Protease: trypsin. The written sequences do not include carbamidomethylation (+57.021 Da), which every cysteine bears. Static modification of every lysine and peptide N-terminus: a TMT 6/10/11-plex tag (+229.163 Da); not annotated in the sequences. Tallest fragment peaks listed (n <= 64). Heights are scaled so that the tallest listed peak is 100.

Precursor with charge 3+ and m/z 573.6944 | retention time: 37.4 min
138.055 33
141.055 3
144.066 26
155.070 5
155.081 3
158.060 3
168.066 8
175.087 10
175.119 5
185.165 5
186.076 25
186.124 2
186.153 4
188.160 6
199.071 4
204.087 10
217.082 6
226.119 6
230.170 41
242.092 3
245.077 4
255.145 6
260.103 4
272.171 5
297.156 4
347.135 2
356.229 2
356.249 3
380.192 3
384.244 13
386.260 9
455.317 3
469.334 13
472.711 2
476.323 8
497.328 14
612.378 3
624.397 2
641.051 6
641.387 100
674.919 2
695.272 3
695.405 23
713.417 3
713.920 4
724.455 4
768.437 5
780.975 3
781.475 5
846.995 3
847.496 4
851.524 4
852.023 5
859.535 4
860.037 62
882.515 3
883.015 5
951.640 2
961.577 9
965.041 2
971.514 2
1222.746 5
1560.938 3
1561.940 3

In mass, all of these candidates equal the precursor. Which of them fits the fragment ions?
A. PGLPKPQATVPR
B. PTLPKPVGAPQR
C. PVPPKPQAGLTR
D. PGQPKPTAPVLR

Answer: A, PGLPKPQATVPR.

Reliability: near certain, 99%
Fragment ions: 175.119 y(1), 186.124 y(3)^2, 230.170 whole tag, 255.145 y(2)-17, 272.171 y(2), 356.249 a(2), 384.244 b(2), 469.334 a(3), 476.323 b(5)^2, 497.328 b(3), 624.397 b(8)^2, 674.919 b(9)^2, 724.455 b(10)^2, 768.437 y(7), 860.037 prec^2, 951.640 b(5), 1222.746 y(9)